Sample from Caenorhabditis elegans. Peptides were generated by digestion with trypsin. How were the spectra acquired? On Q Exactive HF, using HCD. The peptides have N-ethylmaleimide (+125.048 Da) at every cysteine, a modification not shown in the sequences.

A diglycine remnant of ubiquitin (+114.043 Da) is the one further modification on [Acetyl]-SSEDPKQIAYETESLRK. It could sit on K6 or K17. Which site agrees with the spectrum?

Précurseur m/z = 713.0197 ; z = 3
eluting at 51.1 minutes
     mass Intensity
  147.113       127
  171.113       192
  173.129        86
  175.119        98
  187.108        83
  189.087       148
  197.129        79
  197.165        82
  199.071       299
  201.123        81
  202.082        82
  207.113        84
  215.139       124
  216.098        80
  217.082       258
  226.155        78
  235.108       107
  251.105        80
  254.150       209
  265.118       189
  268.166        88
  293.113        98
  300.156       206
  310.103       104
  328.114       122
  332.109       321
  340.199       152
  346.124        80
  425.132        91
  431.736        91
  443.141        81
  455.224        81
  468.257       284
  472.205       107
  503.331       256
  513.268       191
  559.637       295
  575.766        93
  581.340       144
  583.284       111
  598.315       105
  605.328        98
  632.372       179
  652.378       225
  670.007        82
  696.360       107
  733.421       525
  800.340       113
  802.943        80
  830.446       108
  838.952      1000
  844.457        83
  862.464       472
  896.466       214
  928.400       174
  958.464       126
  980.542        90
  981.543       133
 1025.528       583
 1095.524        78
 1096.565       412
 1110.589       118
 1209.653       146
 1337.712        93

With the modification on K6 there is a fit to y(6) at 733.421, y(7) at 862.464 and y(8) at 1025.528; with it on K17 there is not. The modification sits at K6, so the peptide is [Acetyl]-SSEDPK[GG]QIAYETESLRK.

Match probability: 99%
Fragment matches:
y(13)^2 838.95
y(8) 1025.53
y(6) 733.42
y(7) 862.46
y(9) 1096.57
int(SED) 332.11
b(2)-H2O 199.07
int(PK[GG]Q) 468.26
b(2) 217.08
y(4) 503.33
int(PK[GG]QIA) 652.38
y(14)^2 896.47
y(8)^2 513.27
int(YE-CO) 265.12
y(5) 632.37
b(7) 928.40
int(PK[GG]) 340.20
a(2) 189.09
y(10) 1209.65
int(PK[GG]QI) 581.34
y(1) 147.11
b(3)-H2O 328.11
b(6) 800.34
int(DPK[GG]Q) 583.28
y(13)-NH3^2 830.45
int(AY) 235.11
y(10)^2 605.33
int(YE) 293.11
y(11) 1337.71
y(7)^2 431.74
int(SL-CO) 173.13
int(AY-CO) 207.11
y(7)-H2O 844.46
y(16)^3 670.01
int(DPK[GG]) 455.22
b(4)-H2O 443.14
int(SL) 201.12
b(3) 346.12